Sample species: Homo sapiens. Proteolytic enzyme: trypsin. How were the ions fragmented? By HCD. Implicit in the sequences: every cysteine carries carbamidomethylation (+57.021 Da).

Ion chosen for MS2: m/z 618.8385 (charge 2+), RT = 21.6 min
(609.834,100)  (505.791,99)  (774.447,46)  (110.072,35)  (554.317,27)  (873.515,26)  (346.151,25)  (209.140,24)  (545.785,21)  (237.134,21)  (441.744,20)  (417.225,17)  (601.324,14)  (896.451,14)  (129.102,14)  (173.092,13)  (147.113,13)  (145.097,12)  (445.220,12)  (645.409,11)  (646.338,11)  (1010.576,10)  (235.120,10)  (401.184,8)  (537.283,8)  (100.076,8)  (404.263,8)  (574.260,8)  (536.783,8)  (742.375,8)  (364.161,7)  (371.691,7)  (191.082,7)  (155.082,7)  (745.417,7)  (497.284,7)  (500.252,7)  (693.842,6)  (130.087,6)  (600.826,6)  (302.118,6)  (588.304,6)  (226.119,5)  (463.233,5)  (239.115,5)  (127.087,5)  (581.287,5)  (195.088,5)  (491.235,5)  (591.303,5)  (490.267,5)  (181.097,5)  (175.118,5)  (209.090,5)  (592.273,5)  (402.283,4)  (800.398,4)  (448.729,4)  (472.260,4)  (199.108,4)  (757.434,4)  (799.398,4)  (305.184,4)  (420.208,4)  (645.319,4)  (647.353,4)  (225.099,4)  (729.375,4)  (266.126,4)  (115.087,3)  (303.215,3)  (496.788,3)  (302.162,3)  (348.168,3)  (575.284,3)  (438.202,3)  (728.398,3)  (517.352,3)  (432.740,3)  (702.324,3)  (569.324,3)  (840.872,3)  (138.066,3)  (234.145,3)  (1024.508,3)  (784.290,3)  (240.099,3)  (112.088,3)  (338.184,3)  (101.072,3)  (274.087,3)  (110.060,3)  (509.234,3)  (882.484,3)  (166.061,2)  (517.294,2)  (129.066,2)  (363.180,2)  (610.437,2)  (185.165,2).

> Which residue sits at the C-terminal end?
That is lysine (K).

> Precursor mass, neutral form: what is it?
Multiplying (m/z − 1.00728) by 2 gives a neutral mass of 1235.662 Da.

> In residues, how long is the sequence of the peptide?
10 amino acid residues.

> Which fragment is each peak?
y1 +K (147.113); y2 +R (303.215); y3 +T (404.263); y5 +QI (645.409); y6 +E (774.447); y7 +V (873.515); y8 +H (1010.576); y8++ (505.791); y9++ +P (554.317); b3 +EPH (364.161); b4 +V (463.233); b5 +E (592.273); b9++ (545.785); y1-H2O (129.102); y1-NH3 (130.087); y8-H2O++ (496.788); b2-H2O (209.090); b3-H2O (346.151); b4-H2O (445.220); b5-H2O (574.260); b6-H2O (702.324); b9-H2O++ (536.783); a2 (199.108); prec-H2O++ (609.834); HV-CO internal (209.140); PH internal (235.120); HV internal (237.134); imm Q (101.072); imm H (110.072); imm R-NH3 (112.088); b9-H2O++ isotope (537.283)

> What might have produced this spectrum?
1. EPHVEQITRK (confidence 99%)

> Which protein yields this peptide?
Peroxynitrite isomerase THAP4 (THAP4, Q8WY91), residues 533 to 542.

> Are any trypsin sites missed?
Cleavage did not occur after R9; the total is 1.

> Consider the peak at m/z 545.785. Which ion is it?
mz=545.785; ion=b9++; description=the first 9 residues (EPHVEQITR), charge 2+